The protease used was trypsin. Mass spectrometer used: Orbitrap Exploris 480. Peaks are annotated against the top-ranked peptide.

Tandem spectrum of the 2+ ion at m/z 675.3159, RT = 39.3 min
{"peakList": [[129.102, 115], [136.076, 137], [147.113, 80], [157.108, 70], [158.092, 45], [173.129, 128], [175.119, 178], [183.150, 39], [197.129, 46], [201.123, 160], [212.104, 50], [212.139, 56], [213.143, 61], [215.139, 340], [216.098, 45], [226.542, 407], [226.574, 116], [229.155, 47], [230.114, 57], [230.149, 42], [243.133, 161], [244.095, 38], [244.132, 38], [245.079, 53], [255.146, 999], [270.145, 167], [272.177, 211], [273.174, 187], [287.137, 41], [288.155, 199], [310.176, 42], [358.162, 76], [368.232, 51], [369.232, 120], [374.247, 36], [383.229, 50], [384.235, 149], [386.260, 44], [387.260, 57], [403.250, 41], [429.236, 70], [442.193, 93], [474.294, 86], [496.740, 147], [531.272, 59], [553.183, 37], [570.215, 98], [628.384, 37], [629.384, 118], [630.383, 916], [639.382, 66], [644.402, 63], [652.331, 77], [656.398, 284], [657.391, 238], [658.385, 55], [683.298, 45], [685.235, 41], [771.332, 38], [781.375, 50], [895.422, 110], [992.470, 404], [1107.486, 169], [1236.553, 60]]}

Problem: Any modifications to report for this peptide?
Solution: None to report.

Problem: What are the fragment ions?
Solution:
129.102 y1-H2O
136.076 imm. Y
147.113 y1
215.139 a2
243.133 b2
310.176 y2
358.162 b3
496.740 y8^2
570.215 int PNEND
652.331 y5
683.298 int PNENDL
781.375 y6
895.422 y7
992.470 y8
1107.486 y9
1236.553 y10

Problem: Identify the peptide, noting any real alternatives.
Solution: IEDPNENDLYK 0.99